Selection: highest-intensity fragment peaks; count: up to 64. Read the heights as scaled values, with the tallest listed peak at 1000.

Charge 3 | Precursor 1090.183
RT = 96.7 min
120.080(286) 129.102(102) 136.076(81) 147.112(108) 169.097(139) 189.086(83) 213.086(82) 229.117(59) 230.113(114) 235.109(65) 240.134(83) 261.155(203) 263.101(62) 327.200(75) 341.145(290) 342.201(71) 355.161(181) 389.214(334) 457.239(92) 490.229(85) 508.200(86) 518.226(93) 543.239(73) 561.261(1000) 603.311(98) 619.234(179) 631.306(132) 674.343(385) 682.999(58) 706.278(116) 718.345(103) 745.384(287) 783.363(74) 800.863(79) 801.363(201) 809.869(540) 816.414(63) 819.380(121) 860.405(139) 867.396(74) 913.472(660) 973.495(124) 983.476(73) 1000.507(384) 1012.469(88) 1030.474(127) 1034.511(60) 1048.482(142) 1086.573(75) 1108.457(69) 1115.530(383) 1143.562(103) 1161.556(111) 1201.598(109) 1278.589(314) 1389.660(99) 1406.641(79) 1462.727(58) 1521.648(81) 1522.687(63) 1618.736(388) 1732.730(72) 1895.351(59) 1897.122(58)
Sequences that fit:
1. STPAGEYLSAALLDFNPDQYDSPAAIGDGANK 0.99
Molecular formula: C143H214N36O52
Calculated monoisotopic mass: 3267.5208 Da
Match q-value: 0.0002
Measured neutral mass: 3267.527 Da
Ions assigned: 147.112 [y1 +K], 261.155 [y2 +N], 389.214 [y4 +GA], 561.261 [y6 +GD], 674.343 [y7 +I], 745.384 [y8 +A], 816.414 [y9 +A], 913.472 [y10 +P], 457.239 [y10++], 1000.507 [y11 +S], 1115.530 [y12 +D], 1278.589 [y13 +Y], 1406.641 [y14 +Q], 1618.736 [y16 +PD], 809.869 [y16++], 189.086 [b2 +ST], 543.239 [b6], 819.380 [b8 +YL], 1048.482 [b11 +SAA], 129.102 [y1-H2O], 983.476 [y11-NH3], 800.863 [y16-H2O++], 1030.474 [b11-H2O], 1143.562 [b12-H2O], 169.097 [int. PA], 213.086 [int. PD], 229.117 [int. LD], 230.113 [int. SAA], 235.109 [int. DF-CO], 240.134 [int. PAA], 263.101 [int. DF], 341.145 [int. PDQ], 342.201 [int. LLD], 355.161 [int. PAGE], 490.229 [int. LDFN], 518.226 [int. PAGEY], 619.234 [int. PDQYD], 631.306 [int. PAGEYL], 120.080 [Imm-F], 136.076 [Imm-Y]

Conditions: The sample material stems from Marchantia polymorpha. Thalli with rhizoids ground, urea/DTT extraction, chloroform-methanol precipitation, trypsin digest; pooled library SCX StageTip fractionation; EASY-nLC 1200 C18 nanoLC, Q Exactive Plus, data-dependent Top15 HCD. The sample: run type: fraction series; material: thallus with rhizoids; pooled conditions: Tak-1, Tak-2, Mpfer-1, Mpmri-1; extract: strong cation exchange fractionation; fraction: SCX fraction 7. Peptides were generated by digestion with trypsin. MS instrument: Q Exactive Plus | fragmentation: HCD.